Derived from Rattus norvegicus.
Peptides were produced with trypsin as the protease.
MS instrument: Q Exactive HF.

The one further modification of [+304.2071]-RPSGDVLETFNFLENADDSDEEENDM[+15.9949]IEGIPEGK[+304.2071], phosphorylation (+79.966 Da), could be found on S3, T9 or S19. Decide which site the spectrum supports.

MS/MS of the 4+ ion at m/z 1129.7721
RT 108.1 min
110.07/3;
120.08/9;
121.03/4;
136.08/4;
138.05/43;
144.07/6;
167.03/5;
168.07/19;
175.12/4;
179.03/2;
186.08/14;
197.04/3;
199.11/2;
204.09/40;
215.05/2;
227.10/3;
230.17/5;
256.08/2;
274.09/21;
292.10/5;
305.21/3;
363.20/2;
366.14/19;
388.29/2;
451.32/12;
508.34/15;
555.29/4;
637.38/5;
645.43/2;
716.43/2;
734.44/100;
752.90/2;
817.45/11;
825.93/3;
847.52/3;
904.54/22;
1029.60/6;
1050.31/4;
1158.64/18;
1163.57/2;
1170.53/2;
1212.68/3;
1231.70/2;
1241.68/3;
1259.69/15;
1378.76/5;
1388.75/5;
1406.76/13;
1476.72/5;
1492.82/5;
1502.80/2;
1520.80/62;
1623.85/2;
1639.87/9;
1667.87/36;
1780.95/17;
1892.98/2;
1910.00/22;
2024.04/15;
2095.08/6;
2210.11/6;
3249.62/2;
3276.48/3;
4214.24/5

The peptide is [+304.2071]-RPSGDVLETFNFLENADDS[+79.9663]DEEENDM[+15.9949]IEGIPEGK[+304.2071]; the site is S19. Fits S19, not T9: b11 at 1520.80, b12 at 1667.87 and b14 at 1910.00. Supporting ion data: b11 at 1520.80, b12 at 1667.87 and b14 at 1910.00. Fit: S19, not S3.

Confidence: almost certain
Explained peaks: [(734.44, "y4"), (1520.80, "b11"), (1667.87, "b12"), (904.54, "y6"), (1910.00, "b14"), (1158.64, "b8"), (1780.95, "b13"), (2024.04, "b15"), (1259.69, "b9"), (508.34, "y2"), (1406.76, "b10"), (451.32, "y1"), (817.45, "b5"), (1639.87, "a12"), (120.08, "imm(F)"), (2095.08, "b16"), (1029.60, "b7"), (2210.11, "b17"), (1492.82, "a11"), (1378.76, "a10"), (637.38, "y3"), (1388.75, "b10-H2O"), (847.52, "y5"), (1241.68, "b9-H2O"), (825.93, "b12-NH3 2+"), (227.10, "internal-PE"), (305.21, "intact tag"), (1502.80, "b11-H2O"), (716.43, "y4-H2O"), (199.11, "internal-PE-CO"), (1892.98, "b14-NH3"), (1231.70, "a9")]